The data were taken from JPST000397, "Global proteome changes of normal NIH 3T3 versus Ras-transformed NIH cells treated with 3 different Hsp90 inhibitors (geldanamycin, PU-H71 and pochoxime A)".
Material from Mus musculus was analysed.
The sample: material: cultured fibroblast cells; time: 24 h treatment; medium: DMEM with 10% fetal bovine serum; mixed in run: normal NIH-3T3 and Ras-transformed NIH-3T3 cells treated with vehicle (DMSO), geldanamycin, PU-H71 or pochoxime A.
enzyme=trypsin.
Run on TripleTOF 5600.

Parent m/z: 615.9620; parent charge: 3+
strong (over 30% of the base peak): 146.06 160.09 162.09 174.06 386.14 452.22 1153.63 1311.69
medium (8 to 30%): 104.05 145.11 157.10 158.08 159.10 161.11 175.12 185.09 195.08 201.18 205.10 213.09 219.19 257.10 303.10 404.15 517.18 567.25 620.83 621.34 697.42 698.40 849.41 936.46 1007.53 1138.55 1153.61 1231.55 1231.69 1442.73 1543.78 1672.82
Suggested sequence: (+42.01)-METMASPGK(+304.21)DNYR
Confidence in the match: very high, 99%
PTMs: acetylation on the N-terminus and an iTRAQ 8-plex tag on K9
Matched intensity: 52%
Cleavages seen: 9 of 12
Protein match: Importin subunit alpha-7 (Kpna6, O35345)
Protein positions: 1-13
Taxon: Mus musculus
Observed mass: 1844.864 Da
Residues whose order the peaks leave open: P7-K9, N11-Y12
Assigned peaks:
104.05 → immonium M
146.06 → a1
157.10 → int SP-CO
174.06 → b1
175.12 → y1
185.09 → int SP
303.10 → b2
386.14 → b3-H2O
404.15 → b3
452.22 → y3
517.18 → b4-H2O
567.25 → y4
620.83 → y8++
1153.63 → y7
1311.69 → y9
1442.73 → y10
1543.78 → y11
1672.82 → y12